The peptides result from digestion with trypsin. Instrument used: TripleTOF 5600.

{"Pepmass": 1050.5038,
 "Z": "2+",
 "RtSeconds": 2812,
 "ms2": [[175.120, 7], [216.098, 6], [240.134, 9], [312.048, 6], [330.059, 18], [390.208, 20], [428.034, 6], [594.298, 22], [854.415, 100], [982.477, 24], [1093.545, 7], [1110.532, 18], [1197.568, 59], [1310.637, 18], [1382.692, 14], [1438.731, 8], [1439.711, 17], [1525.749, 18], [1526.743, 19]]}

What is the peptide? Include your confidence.
GTVSTESGALSQQPYGFNTR, probability 0.99

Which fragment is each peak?
y1 (175.120), y3 (390.208), y5 (594.298), y7 (854.415), y8 (982.477), y9 (1110.532), y10 (1197.568), y11 (1310.637), y13 (1438.731), y14 (1525.749), b3-H2O (240.134), internal SQ (216.098), y14 isotope (1526.743)

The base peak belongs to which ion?
m/z 854.415 is assigned as y7, that is, the last 7 residues (PYGFNTR), charge 1+.

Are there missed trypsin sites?
No site was missed.

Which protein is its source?
Osmotically inducible protein C (osmC, A0ABD7NVA1), residues 20 to 39 (shared; other genes: 1).

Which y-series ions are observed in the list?
y1, y3, y5, y7, y8, y9, y10, y11, y13 and y14.